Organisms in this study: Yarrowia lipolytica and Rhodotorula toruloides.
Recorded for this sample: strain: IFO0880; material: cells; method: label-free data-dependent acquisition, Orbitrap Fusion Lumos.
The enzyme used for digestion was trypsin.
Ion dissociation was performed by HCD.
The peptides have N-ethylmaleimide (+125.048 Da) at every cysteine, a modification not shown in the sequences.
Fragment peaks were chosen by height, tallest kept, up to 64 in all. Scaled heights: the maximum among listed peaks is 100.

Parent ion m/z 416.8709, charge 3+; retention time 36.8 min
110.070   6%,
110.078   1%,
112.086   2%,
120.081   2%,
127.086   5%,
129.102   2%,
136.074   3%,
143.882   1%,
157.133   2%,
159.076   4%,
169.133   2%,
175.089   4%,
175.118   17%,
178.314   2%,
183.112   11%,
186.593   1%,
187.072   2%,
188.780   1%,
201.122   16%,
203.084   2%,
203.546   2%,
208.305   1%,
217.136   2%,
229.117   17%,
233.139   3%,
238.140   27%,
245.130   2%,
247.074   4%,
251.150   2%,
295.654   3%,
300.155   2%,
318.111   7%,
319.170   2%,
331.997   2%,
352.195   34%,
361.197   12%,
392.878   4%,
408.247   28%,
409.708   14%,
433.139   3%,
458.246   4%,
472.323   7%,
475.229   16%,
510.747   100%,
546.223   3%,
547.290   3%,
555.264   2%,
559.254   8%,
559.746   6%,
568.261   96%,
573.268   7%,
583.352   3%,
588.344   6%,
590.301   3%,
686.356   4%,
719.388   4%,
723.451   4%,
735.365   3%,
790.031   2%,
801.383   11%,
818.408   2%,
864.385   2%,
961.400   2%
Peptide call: LDAMDLDSGRR [99%]
PTMs: none | Chemical formula: C49H85N17O19S | Theoretical neutral mass: 1247.5928 Da | Intensity explained: 75% | Backbone bonds with an ion: 8 of 10 | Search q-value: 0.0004 | Order not fixed by the main ion series: S8-R10
Explained peaks:
110.070   6% (unknown),
110.078   1% (unknown),
112.086   2% (imm R-NH3),
120.081   2% (unknown),
127.086   5% (unknown),
129.102   2% (unknown),
136.074   3% (unknown),
143.882   1% (unknown),
157.133   2% (unknown),
159.076   4% (int DA-CO),
169.133   2% (unknown),
175.089   4% (int AM-CO),
175.118   17% (y1+),
178.314   2% (unknown),
183.112   11% (unknown),
186.593   1% (unknown),
187.072   2% (int DA),
188.780   1% (unknown),
201.122   16% (a2+),
203.084   2% (int AM),
203.546   2% (unknown),
208.305   1% (unknown),
217.136   2% (unknown),
229.117   17% (b2+),
233.139   3% (unknown),
238.140   27% (y4++),
245.130   2% (unknown),
247.074   4% (int MD),
251.150   2% (unknown),
295.654   3% (y5++),
300.155   2% (b3+),
318.111   7% (int DAM),
319.170   2% (unknown),
331.997   2% (unknown),
352.195   34% (y6++),
361.197   12% (unknown),
392.878   4% (unknown),
408.247   28% (unknown),
409.708   14% (y7++),
433.139   3% (int DAMD),
458.246   4% (y4-NH3+),
472.323   7% (unknown),
475.229   16% (y8++),
510.747   100% (y9++),
546.223   3% (b5+),
547.290   3% (unknown),
555.264   2% (unknown),
559.254   8% (y10-H2O++),
559.746   6% (y10-NH3++),
568.261   96% (y10++),
573.268   7% (y5-NH3+),
583.352   3% (unknown),
588.344   6% (unknown),
590.301   3% (y5+),
686.356   4% (y6-NH3+),
719.388   4% (unknown),
723.451   4% (unknown),
735.365   3% (unknown),
790.031   2% (unknown),
801.383   11% (y7-NH3+),
818.408   2% (y7+),
864.385   2% (unknown),
961.400   2% (unknown)